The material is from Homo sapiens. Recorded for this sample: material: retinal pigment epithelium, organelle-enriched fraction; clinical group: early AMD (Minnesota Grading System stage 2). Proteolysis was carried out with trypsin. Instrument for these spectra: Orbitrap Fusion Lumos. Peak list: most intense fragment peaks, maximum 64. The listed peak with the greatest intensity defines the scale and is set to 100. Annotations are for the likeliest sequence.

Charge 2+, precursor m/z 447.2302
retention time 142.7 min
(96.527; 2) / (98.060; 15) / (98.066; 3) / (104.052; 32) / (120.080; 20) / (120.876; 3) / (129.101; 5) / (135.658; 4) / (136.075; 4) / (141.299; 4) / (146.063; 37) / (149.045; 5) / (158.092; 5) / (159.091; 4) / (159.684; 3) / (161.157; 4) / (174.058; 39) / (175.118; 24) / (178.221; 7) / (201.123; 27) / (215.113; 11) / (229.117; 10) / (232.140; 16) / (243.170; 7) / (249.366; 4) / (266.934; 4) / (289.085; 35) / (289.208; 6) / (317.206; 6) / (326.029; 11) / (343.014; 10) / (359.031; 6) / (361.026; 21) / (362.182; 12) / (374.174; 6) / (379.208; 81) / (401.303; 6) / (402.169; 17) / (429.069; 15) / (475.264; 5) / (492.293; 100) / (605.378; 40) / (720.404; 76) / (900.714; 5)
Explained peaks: 175.118 = y1 +R, 232.140 = y2 +G, 379.208 = y3 +F, 492.293 = y4 +I, 605.378 = y5 +I, 720.404 = y6 +D, 174.058 = b1 +(ac)-M, 289.085 = b2 +D, 402.169 = b3 +I, 158.092 = y1-NH3, 215.113 = y2-NH3, 362.182 = y3-NH3, 475.264 = y4-NH3, 146.063 = a1, 374.174 = a3, 201.123 = int. DI-CO, 229.117 = int. DI, 104.052 = immonium M, 120.080 = immonium F
Best hit: (ac)-MDIIFGR
Confidence: 70%
Lower-ranked matches: (ac)-MDLLFGR, 30%